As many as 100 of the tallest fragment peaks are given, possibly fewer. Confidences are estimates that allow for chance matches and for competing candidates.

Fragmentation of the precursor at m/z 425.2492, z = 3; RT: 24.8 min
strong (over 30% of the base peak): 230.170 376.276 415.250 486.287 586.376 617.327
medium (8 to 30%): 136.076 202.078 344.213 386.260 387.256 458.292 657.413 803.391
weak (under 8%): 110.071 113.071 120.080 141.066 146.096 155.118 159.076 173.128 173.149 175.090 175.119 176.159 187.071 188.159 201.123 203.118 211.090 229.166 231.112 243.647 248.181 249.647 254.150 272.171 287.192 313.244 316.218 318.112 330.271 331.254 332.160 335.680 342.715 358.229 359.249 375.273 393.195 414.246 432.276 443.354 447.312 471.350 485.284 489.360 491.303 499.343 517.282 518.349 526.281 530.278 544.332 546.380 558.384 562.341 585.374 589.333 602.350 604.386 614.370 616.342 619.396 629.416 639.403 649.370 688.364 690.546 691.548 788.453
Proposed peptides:
* (tmt)-NAAMAD(-h2o)IK(tmt) (highly likely)
Modified residues: a TMT 6/10/11-plex tag on the N-terminus, dehydration on D6 and a TMT 6/10/11-plex tag on K8
Chemical formula: C50[13C]8H98N12[15N]2O15S
Mass error: -0.6 ppm
Intensity explained: 66%
Cleavages seen: 7 of 7
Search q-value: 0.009
Annotated peaks:
m/z 376.276: y1
m/z 489.360: y2
m/z 586.376: y3
m/z 657.413: y4
m/z 788.453: y5
m/z 344.213: b1
m/z 415.250: b2
m/z 486.287: b3
m/z 617.327: b4
m/z 688.364: b5
m/z 359.249: y1-NH3
m/z 471.350: y2-H2O
m/z 639.403: y4-H2O
m/z 316.218: a1
m/z 387.256: a2
m/z 458.292: a3
m/z 589.333: a4
m/z 230.170: intact tag

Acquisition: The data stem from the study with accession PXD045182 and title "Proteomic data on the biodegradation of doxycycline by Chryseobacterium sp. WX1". The biological material was derived from Chryseobacterium sp. P567. Conditions of this sample: strain: WX1; material: cells; time: 24 h; medium: doxycycline degradation medium. enzyme=trypsin. Instrument = Orbitrap Exploris 480; fragmentation = HCD.